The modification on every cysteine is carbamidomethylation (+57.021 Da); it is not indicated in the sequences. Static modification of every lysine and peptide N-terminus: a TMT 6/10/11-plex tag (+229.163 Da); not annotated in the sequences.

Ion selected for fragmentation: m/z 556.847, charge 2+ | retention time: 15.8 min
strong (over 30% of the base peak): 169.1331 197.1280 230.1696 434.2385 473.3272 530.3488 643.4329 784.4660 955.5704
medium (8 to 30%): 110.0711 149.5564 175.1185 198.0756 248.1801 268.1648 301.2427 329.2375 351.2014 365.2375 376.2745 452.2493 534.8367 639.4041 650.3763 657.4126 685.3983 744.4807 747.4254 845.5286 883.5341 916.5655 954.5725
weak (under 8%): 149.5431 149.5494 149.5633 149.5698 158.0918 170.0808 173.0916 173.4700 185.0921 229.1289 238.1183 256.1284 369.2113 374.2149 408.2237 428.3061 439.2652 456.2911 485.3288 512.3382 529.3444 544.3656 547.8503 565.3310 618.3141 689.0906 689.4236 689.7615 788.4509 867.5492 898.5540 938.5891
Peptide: VVGATPLAR 90%
Mods: only the fixed ones
Molecular formula: C47[13C]4H90N13[15N]O13
Monoisotopic mass: 1111.6916 Da
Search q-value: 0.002
From protein: T-complex protein 1 subunit theta-like protein (CTHT_0026160, G0S6B5)
Protein positions: 327-335
Measured neutral mass: 1111.679 Da
Stretches of unproven order: A4-T5, P6-L7
Peak identities:
mz,ion
158.0918,y1-NH3
175.1185,y1
229.1289,y2-NH3
230.1696,intact tag
301.2427,a1
329.2375,b1
428.3061,b2
439.2652,y4-NH3
456.2911,y4
485.3288,b3
547.8503,prec-H2O 2+
639.4041,b5-H2O
657.4126,b5
685.3983,y7
784.4660,y8
867.5492,b7
938.5891,b8

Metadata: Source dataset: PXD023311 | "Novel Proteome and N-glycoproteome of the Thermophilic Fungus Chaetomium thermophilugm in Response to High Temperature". Organism(s): Thermochaetoides thermophila. Sample details: strain: CGMCC 3.17990; material: mycelium; medium: CCM medium; time: 3 days growth; temperature: 30, 50 and 55 °C mixed in one TMT set; fraction: 8. Peptides were produced with trypsin as the protease. The fragmentation method was HCD, and the measurements were made on Q Exactive Plus.